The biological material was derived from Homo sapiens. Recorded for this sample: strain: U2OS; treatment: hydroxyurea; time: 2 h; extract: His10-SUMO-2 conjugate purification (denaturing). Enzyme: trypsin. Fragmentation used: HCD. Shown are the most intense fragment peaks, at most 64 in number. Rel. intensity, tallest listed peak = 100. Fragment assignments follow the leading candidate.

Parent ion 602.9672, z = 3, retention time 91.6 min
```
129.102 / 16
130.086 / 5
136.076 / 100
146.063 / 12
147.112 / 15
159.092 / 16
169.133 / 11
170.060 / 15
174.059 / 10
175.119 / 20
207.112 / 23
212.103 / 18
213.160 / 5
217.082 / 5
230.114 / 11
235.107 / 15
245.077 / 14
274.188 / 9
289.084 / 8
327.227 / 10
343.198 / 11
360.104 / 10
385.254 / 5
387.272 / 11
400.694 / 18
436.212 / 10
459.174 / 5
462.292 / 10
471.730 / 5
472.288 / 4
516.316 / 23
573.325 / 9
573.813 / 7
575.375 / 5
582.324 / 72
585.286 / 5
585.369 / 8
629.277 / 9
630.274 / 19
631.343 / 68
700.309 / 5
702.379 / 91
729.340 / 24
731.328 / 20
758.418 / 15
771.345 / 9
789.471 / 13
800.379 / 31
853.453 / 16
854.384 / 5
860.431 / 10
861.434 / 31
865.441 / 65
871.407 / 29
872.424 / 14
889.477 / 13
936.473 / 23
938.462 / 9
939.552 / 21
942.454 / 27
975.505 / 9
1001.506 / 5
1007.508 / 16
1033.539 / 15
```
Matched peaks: {"175.119": "y1", "274.188": "y2", "387.272": "y3", "516.316": "y4", "631.343": "y5", "702.379": "y6", "865.441": "y7", "936.473": "y8", "1007.508": "y9", "630.274": "b5", "729.340": "b6", "800.379": "b7", "400.694": "b7++", "871.407": "b8", "436.212": "b8++", "942.454": "b9", "471.730": "b9++", "854.384": "b8-NH3", "207.112": "internal AY-CO", "213.160": "internal LV", "217.082": "internal DE-CO", "235.107": "internal AY", "245.077": "internal DE", "459.174": "internal AEEE", "136.076": "imm. Y"}
Leading candidate: (carb)-KAEEEVAAAYADELVR
Confidence: confident
Theoretical neutral mass: 1805.8796 Da
Precursor error: +0.1 ppm
Matched intensity: 57%
Backbone bonds with an ion: 11 of 15
From protein: E3 ubiquitin-protein ligase RNF216 (RNF216, Q9NWF9)
Neutral mass: 1805.880 Da
Order not shown by the fragments: K1-E5